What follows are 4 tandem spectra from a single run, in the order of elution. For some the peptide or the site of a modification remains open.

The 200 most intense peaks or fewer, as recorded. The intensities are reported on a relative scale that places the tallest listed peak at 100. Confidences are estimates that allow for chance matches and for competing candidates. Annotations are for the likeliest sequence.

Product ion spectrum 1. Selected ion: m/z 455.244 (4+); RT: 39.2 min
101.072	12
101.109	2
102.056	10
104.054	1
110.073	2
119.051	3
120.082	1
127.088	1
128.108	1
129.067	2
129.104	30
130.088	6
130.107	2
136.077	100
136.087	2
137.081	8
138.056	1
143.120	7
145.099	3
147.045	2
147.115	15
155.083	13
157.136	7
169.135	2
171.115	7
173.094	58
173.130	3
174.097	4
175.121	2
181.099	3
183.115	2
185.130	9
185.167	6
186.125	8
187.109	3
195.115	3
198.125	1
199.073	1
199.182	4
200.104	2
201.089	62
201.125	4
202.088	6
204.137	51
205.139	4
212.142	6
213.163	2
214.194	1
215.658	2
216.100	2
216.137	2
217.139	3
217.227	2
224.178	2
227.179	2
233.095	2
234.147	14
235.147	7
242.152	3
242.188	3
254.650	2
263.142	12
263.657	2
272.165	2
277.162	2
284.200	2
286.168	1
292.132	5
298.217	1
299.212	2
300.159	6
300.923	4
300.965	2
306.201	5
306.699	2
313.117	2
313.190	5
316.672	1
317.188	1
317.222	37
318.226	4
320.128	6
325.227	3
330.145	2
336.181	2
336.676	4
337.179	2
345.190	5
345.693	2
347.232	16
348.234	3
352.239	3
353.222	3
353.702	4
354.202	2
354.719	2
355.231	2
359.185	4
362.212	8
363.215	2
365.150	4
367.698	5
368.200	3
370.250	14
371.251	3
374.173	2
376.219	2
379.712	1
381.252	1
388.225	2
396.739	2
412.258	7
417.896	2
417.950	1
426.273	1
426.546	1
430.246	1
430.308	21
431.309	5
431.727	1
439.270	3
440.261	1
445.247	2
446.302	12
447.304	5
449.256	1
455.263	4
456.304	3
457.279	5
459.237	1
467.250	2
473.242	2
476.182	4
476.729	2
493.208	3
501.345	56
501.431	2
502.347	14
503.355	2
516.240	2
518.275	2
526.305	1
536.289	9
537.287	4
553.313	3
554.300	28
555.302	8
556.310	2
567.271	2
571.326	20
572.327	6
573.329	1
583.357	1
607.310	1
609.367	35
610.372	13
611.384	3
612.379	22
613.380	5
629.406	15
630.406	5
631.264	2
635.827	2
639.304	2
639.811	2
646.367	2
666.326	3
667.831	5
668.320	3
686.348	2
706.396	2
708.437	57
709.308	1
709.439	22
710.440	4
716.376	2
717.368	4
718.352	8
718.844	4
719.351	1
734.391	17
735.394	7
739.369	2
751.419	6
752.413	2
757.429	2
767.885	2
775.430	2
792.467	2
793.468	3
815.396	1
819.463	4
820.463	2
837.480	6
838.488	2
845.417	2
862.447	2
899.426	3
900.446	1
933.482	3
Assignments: none
Suggested sequence: no reliable match

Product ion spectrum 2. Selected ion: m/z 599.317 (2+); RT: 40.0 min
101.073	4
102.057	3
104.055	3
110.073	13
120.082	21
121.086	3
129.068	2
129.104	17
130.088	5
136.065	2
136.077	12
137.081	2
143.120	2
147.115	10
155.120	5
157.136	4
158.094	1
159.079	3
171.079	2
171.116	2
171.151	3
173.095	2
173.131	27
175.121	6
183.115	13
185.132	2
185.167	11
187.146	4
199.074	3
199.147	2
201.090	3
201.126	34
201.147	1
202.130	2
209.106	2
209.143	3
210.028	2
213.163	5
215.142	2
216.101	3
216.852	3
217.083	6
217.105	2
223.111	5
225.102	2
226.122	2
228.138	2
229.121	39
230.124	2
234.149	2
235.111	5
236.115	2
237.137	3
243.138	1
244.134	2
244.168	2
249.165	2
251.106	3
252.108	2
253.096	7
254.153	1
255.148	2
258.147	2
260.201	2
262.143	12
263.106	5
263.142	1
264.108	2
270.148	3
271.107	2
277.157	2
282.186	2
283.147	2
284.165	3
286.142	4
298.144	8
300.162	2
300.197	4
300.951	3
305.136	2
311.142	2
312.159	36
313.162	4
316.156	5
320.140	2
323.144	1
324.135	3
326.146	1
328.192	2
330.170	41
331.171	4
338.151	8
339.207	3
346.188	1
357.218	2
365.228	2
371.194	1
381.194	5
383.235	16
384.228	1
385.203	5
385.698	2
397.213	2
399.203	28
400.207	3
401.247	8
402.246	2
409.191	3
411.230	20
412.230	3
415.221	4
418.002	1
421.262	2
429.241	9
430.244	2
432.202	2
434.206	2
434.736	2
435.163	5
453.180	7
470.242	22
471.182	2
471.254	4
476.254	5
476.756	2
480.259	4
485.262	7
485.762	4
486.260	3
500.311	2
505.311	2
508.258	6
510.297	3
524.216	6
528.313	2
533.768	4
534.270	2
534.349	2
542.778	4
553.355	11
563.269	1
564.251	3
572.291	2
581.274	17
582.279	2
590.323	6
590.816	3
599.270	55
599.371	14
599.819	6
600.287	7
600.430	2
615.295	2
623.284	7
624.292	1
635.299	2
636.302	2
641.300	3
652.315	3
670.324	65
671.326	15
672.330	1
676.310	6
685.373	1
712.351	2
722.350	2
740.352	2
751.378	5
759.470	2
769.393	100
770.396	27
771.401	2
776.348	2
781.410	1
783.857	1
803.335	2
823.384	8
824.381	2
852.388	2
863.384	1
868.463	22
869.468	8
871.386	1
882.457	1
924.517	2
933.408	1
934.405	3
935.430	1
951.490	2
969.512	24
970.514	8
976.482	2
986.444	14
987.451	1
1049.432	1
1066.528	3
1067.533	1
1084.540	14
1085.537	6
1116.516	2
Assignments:
immonium E	102.057
immonium H	110.073
y1-H2O	129.104
y1-NH3	130.088
int. VA-CO	143.120
y1	147.115
int. VA	171.116
int. VV-CO	171.151
int. AE-CO	173.095
int. DT-H2O	199.074
int. VV	199.147
int. AE	201.090
a2	201.126
a2 13C	202.130
int. AH	209.106
int. DT	217.083
int. HD-CO	225.102
b2	229.121
b2 13C	230.124
y2-H2O	244.134
int. HD	253.096
y2	262.143
int. TVV-H2O	282.186
int. DTV-H2O	298.144
int. VAE	300.162
int. TVV	300.197
b3-H2O	312.159
b3-H2O 13C	313.162
int. DTV	316.156
int. EAH-H2O	320.140
int. AHD	324.135
b3	330.170
b3 13C	331.171
int. EAH	338.151
int. VAEA	371.194
y3-H2O	381.194
y7 2+	385.203
y3	399.203
y3 13C	400.207
a4	401.247
int. AEAH	409.191
b4-H2O	411.230
b4-H2O 13C	412.230
int. DTVV	415.221
b4	429.241
b4 13C	430.244
y8 2+	434.736
int. EAHD	453.180
y4	470.242
y9-H2O 2+	476.254
y9-H2O 2+ 13C	476.756
y9 2+	485.262
y9 2+ 13C	485.762
y9 2+ 13C2	486.260
a5	500.311
b5-H2O	510.297
b5	528.313
y10-H2O 2+	533.768
y10-H2O 2+ 13C	534.270
y10 2+	542.778
y5-H2O	581.274
y5-H2O 13C	582.279
y6-H2O	652.315
y6	670.324
y6 13C	671.326
y6 13C2	672.330
y7-H2O	751.378
y7	769.393
y7 13C	770.396
y7 13C2	771.401
y8	868.463
y8 13C	869.468
y9	969.512
y9 13C	970.514
y10-H2O	1066.528
y10-H2O 13C	1067.533
y10	1084.540
y10 13C	1085.537
Suggested sequence: LDTVVAEAHDK (confident, 99%)

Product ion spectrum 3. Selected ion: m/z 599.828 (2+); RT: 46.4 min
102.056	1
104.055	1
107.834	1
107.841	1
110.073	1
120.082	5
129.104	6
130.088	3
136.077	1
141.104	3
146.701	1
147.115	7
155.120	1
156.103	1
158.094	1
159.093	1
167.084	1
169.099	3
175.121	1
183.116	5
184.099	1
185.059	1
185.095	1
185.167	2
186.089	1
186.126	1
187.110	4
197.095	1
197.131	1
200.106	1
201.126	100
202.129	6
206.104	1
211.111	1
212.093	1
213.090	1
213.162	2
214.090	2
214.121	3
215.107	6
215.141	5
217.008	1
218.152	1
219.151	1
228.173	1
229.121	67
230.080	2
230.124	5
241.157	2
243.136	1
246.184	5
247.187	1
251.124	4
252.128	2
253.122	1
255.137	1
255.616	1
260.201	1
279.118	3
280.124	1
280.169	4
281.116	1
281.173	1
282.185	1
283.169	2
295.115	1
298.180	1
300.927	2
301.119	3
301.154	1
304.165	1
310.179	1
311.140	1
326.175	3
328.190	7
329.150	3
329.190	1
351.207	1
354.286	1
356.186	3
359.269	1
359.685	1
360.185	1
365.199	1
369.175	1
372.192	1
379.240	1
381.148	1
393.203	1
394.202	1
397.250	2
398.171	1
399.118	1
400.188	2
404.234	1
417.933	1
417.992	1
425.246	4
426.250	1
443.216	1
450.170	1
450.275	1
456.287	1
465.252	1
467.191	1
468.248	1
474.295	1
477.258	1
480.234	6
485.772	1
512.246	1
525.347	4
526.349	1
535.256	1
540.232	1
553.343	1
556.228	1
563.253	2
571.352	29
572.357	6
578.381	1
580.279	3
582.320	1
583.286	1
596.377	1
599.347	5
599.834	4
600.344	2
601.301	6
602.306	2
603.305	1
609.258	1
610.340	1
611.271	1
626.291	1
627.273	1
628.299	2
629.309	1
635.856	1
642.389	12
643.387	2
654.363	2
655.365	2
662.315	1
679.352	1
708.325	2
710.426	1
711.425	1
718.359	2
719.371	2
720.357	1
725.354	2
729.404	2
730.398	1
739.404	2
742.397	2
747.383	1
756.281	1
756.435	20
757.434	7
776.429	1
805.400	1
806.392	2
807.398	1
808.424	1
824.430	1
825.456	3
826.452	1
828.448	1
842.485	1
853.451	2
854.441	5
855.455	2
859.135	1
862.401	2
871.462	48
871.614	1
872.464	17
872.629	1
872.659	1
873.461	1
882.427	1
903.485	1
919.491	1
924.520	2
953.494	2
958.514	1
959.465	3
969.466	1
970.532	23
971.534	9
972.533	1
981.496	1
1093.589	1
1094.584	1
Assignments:
y1-H2O	129.104
y1-NH3	130.088
int. AP-CO	141.104
y1	147.115
int. NA-CO	158.094
int. AP	169.099
int. PS(fo)-CO	185.095
int. LV-CO	185.167
int. NA	186.089
int. VD-CO	187.110
a2	201.126
a2 13C	202.129
b2-H2O	211.111
int. PS(fo)	213.090
int. LV	213.162
int. VD	215.107
y2-H2O	228.173
b2	229.121
int. DN	230.080
b2 13C	230.124
y2	246.184
y2 13C	247.187
int. DNA	301.119
b3-H2O	310.179
int. PS(fo)I	326.175
b3	328.190
int. VDN	329.150
y3	359.269
int. DNAP	398.171
int. VDNA	400.188
int. PS(fo)IV	425.246
int. PS(fo)IV 13C	426.250
b4	443.216
y4-H2O	456.287
y4	474.295
y9-NH3 2+	477.258
y9 2+	485.772
b5-NH3	540.232
y5-H2O	553.343
y5	571.352
y5 13C	572.357
b6-NH3	611.271
b6	628.299
y6	642.389
b7-NH3	708.325
b7	725.354
y7-NH3	739.404
y7	756.435
y7 13C	757.434
y8-H2O	853.451
y8-NH3	854.441
y8	871.462
y8 13C	872.464
y8 13C2	873.461
y9	970.532
y9 13C	971.534
y9 13C2	972.533
Suggested sequence: DLVDNAPS(fo)IVK (probable, 90%)

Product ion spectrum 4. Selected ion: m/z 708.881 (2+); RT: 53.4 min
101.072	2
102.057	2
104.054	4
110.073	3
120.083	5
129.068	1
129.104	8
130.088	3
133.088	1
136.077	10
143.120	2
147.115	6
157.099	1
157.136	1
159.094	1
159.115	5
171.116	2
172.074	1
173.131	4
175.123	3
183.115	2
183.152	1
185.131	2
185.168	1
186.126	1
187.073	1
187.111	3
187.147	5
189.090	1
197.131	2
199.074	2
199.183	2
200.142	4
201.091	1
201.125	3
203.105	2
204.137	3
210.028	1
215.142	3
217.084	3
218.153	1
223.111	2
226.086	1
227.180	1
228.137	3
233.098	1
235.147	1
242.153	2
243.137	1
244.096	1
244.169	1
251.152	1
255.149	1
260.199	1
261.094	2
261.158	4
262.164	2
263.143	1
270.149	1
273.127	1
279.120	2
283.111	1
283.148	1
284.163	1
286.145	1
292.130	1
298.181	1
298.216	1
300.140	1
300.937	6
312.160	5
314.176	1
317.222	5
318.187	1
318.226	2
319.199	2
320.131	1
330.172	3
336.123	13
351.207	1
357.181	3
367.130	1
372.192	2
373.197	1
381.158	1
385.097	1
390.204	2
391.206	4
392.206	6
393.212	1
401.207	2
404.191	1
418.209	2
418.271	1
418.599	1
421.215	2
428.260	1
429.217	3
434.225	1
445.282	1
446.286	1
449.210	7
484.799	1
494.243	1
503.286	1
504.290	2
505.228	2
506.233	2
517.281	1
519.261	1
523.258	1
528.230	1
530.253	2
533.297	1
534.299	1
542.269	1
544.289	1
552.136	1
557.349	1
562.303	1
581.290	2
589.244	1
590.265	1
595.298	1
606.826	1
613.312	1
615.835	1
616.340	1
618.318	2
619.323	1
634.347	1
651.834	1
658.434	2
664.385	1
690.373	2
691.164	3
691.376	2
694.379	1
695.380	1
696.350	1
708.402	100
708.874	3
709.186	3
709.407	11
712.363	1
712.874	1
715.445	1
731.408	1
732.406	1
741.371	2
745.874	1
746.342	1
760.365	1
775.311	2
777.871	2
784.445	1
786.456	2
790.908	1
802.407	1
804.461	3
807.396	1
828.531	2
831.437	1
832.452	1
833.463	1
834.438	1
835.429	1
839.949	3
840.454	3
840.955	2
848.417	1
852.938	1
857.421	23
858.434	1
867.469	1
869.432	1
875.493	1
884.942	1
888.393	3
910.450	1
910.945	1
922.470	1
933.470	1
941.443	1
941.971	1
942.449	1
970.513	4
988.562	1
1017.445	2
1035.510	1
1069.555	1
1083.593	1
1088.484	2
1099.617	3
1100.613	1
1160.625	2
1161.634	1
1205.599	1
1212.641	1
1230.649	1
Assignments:
immonium M	104.054
y1-H2O	129.104
y1-NH3	130.088
y1	147.115
a2	159.115
b2	187.111
y2-H2O	200.142
y2-NH3	201.125
y2	218.153
b3-H2O	300.140
y3	319.199
y4	418.271
y5	533.297
b5	542.269
b6-H2O	595.298
y12-H2O 2+	606.826
b6	613.312
y12 2+	615.835
y6-H2O	616.340
y6	634.347
y8-H2O	786.456
y8	804.461
y9	875.493
y11	1099.617
y11 13C	1100.613
y12-H2O	1212.641
y12	1230.649
Suggested sequence: SVME(-h2o)LAGITDVTAK (unlikely, 35%)

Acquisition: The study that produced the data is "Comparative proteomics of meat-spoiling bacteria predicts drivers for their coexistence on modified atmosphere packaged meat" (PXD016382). Proteins were digested with trypsin. Setup: Q Exactive HF-X, HCD.